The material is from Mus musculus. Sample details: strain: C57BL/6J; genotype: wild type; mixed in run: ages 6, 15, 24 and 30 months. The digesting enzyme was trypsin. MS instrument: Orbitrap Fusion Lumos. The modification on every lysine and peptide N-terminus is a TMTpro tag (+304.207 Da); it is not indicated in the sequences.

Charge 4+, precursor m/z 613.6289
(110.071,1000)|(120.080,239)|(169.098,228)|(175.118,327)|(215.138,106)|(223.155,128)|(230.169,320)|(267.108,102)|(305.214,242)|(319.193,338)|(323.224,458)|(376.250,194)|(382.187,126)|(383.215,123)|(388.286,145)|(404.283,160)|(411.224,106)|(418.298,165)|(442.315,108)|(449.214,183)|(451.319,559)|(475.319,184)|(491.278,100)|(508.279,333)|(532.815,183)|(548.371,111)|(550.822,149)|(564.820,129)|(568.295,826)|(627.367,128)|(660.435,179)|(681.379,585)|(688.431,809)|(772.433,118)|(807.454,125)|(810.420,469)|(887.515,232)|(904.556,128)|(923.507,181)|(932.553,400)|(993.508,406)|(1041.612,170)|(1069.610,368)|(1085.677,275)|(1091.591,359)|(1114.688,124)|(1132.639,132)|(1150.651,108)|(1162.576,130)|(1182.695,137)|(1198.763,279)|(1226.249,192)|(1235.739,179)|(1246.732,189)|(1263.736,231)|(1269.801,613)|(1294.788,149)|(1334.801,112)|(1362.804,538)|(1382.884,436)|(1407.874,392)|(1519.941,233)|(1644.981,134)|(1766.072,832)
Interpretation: AVNVPFHLALSDKK
Estimated probability: 0.99
Modified residues: only the fixed ones
Theoretical neutral mass: 2450.4831 Da
Matched intensity: 40%
Bonds covered: 10 of 13
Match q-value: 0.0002
Protein: Rab3 GTPase-activating protein non-catalytic subunit (Rab3gap2, Q8BMG7)
Residues: 532-545
Protein's organism: Mus musculus
Order not shown by the fragments: N3-V4, P5-F6, S11-D12
Explained peaks: 451.319 = y(1), 442.315 = y(2)^2, 1085.677 = y(4), 1198.763 = y(5), 1269.801 = y(6), 1382.884 = y(7), 1519.941 = y(8), 376.250 = b(1), 475.319 = b(2), 688.431 = b(4), 932.553 = b(6), 1069.610 = b(7), 1182.695 = b(8), 627.367 = b(9)^2, 660.435 = a(4), 904.556 = a(6), 1041.612 = a(7), 1226.249 = prec^2, 382.187 = internal PFH, 110.071 = immonium H, 120.080 = immonium F, 305.214 = whole tag